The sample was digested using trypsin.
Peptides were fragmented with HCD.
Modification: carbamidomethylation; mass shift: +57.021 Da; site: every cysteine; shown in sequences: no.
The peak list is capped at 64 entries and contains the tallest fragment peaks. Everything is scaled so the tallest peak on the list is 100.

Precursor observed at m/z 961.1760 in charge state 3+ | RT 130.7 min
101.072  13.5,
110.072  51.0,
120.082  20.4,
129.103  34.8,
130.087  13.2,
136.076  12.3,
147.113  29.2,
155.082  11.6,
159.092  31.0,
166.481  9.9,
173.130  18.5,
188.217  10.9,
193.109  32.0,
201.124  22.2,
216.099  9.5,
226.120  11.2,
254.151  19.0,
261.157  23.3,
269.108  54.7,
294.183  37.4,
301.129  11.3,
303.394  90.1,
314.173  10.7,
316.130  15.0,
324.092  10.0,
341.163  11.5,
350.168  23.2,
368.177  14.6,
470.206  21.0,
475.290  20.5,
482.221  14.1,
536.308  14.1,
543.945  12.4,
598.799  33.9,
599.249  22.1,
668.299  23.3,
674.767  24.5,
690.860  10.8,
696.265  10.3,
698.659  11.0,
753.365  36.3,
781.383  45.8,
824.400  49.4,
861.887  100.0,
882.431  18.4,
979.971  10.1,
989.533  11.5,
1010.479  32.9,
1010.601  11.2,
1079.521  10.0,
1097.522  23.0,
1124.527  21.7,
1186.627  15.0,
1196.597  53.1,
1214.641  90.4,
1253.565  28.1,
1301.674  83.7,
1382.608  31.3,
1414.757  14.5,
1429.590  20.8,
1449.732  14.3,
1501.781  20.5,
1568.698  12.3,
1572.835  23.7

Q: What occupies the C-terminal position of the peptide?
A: That is lysine (K).

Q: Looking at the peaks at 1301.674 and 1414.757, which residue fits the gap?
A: The match is leucine or isoleucine (L/I): gap 113.083, residue mass 113.084.

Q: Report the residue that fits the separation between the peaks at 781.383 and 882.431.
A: The step is 101.048; threonine (T) has residue mass 101.048 and matches it.

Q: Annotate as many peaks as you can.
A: [(147.113, "y1"), (261.157, "y2"), (475.290, "y4"), (989.533, "y8"), (1214.641, "y10"), (1301.674, "y11"), (1414.757, "y12"), (1501.781, "y13"), (1572.835, "y14"), (269.108, "b2"), (368.177, "b3"), (482.221, "b4"), (668.299, "b5"), (781.383, "b6"), (882.431, "b7"), (1097.522, "b9"), (1196.597, "b10"), (598.799, "b10^2"), (690.860, "b12^2"), (129.103, "y1-H2O"), (130.087, "y1-NH3"), (350.168, "b3-H2O"), (1079.521, "b9-H2O"), (1449.732, "b13-H2O"), (216.099, "int. TN"), (226.120, "int. PQ"), (301.129, "int. NW"), (101.072, "imm Q"), (110.072, "imm H"), (159.092, "imm W")]

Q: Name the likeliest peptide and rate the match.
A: HMVNWITTNVLASISPQQEKETLNK, 0.99
Probably co-isolated: VTPGWEENWAGCLEFK, charge 2, m/z 961.94; its peaks: b2 201.124, y2 294.183, y4 536.308, y6 753.365, y7 824.400, y8 1010.479, y9 1124.527, y10 1253.565, y11 1382.608, y12 1568.698